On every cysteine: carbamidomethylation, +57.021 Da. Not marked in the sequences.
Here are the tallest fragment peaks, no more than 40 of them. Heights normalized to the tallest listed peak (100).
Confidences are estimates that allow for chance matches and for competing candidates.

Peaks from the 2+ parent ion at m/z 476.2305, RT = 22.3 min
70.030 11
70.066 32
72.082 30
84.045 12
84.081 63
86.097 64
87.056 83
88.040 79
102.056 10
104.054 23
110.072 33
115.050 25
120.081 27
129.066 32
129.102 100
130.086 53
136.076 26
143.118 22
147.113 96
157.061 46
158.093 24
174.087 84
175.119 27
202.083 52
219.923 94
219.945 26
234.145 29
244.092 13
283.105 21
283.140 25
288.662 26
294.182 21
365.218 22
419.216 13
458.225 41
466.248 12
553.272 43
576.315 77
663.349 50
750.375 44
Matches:
1. NSSSPNAFK (99%)
Modified residues: none; Formula: C40H62N12O15; Calculated monoisotopic mass: 950.4458 Da; Share of listed intensity explained: 54%; Cleavages seen: 7 of 8; Precursor neutral mass: 950.446 Da
Interpreted peaks: 147.113 y(1), 294.182 y(2), 365.218 y(3), 576.315 y(5), 288.662 y(5)^2, 663.349 y(6), 750.375 y(7), 419.216 y(8)^2, 202.083 b(2), 129.102 y(1)-H2O, 130.086 y(1)-NH3, 87.056 a(1), 174.087 a(2), 283.140 internal PNA, 70.066 imm P, 84.081 imm K-NH3, 120.081 imm F

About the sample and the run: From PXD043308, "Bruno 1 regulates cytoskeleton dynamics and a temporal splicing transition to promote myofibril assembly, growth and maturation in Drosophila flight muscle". Source species: Drosophila melanogaster. Conditions of this sample: material: flight muscle. Enzyme: trypsin. For these measurements the instrument was Q Exactive HF and fragmentation was done by HCD.